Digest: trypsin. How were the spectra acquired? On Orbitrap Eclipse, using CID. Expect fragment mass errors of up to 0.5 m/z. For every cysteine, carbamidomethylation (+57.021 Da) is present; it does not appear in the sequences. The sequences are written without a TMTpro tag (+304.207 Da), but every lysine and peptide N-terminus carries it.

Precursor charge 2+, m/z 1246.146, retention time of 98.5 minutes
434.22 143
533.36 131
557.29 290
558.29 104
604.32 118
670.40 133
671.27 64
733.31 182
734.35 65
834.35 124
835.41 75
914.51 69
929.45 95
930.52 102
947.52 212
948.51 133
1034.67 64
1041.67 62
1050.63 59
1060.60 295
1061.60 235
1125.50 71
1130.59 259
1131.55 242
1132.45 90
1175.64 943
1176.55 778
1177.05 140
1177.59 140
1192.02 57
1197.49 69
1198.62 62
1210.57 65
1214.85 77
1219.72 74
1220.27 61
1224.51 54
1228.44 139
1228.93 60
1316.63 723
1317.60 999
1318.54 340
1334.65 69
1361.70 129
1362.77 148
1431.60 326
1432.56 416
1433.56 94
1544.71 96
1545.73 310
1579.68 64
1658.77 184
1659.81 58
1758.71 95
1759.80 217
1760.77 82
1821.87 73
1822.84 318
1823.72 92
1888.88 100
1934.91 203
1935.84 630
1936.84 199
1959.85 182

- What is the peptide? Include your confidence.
  EVAETLIDWGCSGVLPGDIR, probability 99%

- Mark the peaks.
  * 1175.64 = b8
* 1176.55 = b8 isotope
* 1316.63 = y12
* 1431.60 = y13
* 1060.60 = b7
* 557.29 = y5
* 1130.59 = y11
* 1061.60 = b7 isotope
* 947.52 = b6
* 1934.91 = b15
* 733.31 = b4
* 434.22 = b1
* 948.51 = b6 isotope
* 670.40 = y6
* 533.36 = b2
* 1361.70 = b9
* 834.35 = b5
* 604.32 = b3
* 558.29 = y5 isotope
* 930.52 = b6-NH3
* 1544.71 = y14
* 929.45 = b6-H2O
* 835.41 = b5 isotope
* 1821.87 = b14
* 734.35 = b4 isotope
* 671.27 = y6 isotope